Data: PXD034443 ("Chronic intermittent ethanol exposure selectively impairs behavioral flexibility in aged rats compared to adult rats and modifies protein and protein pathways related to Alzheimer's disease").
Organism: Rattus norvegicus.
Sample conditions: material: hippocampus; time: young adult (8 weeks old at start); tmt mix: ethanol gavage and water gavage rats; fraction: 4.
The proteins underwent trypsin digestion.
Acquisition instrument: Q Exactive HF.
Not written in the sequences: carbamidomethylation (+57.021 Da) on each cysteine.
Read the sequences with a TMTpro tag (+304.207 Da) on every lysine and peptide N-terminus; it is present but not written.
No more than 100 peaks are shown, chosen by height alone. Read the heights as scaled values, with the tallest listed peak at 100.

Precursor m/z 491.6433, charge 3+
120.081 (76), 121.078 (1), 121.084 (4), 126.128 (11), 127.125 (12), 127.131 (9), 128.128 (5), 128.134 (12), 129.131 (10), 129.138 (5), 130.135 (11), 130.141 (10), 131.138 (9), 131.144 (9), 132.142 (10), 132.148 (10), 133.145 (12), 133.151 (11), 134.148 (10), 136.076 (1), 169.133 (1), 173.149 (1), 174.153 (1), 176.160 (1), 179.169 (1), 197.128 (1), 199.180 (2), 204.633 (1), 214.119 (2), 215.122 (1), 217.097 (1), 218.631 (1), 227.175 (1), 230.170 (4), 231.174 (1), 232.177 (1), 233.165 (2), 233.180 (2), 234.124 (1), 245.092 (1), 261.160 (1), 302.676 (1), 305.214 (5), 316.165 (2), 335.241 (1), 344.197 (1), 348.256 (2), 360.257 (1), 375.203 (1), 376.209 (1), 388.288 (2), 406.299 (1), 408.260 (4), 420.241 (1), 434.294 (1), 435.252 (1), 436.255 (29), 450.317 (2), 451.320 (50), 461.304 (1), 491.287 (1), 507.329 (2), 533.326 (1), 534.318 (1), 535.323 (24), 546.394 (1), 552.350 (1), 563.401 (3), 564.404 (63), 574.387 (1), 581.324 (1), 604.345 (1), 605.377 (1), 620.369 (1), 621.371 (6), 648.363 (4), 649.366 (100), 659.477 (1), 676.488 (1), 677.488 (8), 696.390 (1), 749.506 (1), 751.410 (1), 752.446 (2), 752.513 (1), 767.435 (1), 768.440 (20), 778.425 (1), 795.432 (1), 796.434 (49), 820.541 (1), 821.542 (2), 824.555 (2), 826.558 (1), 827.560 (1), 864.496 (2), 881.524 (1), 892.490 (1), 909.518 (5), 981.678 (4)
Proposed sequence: MVNFLLK, probability 99%
PTMs: only the fixed ones
Chemical formula: C57[13C]14H119N11[15N]4O15S
Monoisotopic mass: 1471.9082 Da
Precursor error: -0.1 ppm
Matched intensity: 92%
What each peak is: 451.320 -> y(1)+, 564.404 -> y(2)+, 677.488 -> y(3)+, 824.555 -> y(4)+, 436.255 -> b(1)+, 535.323 -> b(2)+, 649.366 -> b(3)+, 796.434 -> b(4)+, 909.518 -> b(5)+, 434.294 -> y(1)-NH3+, 546.394 -> y(2)-H2O+, 659.477 -> y(3)-H2O+, 778.425 -> b(4)-H2O+, 892.490 -> b(5)-NH3+, 408.260 -> a(1)+, 507.329 -> a(2)+, 621.371 -> a(3)+, 768.440 -> a(4)+, 881.524 -> a(5)+, 199.180 -> LL-CO internal, 214.119 -> VN internal, 227.175 -> LL internal, 233.165 -> FL-CO internal, 261.160 -> FL internal, 375.203 -> NFL internal, 120.081 -> imm F, 305.214 -> whole tag, 126.128 -> reporter, 127.125 -> reporter, 127.131 -> reporter, 128.128 -> reporter, 128.134 -> reporter, 129.131 -> reporter, 129.138 -> reporter, 130.135 -> reporter, 130.141 -> reporter, 131.138 -> reporter, 131.144 -> reporter, 132.142 -> reporter, 132.148 -> reporter, 133.145 -> reporter, 133.151 -> reporter, 134.148 -> reporter, 121.084 -> imm F 13C, 215.122 -> VN internal 13C